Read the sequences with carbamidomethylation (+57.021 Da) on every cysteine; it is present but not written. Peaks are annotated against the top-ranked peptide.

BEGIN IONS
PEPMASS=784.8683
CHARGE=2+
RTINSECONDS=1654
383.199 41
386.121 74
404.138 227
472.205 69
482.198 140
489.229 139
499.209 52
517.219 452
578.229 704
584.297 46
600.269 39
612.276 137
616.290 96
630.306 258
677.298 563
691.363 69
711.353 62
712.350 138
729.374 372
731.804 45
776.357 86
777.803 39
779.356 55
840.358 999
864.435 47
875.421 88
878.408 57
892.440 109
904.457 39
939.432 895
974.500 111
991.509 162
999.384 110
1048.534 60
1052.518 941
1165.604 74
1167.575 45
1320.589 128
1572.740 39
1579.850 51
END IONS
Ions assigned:
ion	m/z
b4-H2O	386.121
b4	404.138
a5	489.229
b5-H2O	499.209
b5	517.219
y5	578.229
b6	630.306
y6	677.298
b7-H2O	711.353
b7-NH3	712.350
b7	729.374
prec-NH3(2+)	776.357
y7	840.358
b8-NH3	875.421
b8	892.440
y8	939.432
b9-NH3	974.500
b9	991.509
b10	1048.534
y9	1052.518
y10	1165.604
Interpretation: SNSDIIVYVGCGER (prob. 99%)
PTMs: only the fixed ones
Molecular formula: C65H105N19O24S
Error: -5.1 ppm
Share of listed intensity explained: 84%
Cleavages seen: 7 of 13
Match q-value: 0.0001
Residues the ladder does not order: S1-D4, C11-R14

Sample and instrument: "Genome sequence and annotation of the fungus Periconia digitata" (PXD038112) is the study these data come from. In terms of species, the sample is from Periconia digitata. The sample was digested using trypsin. Measured on timsTOF Pro.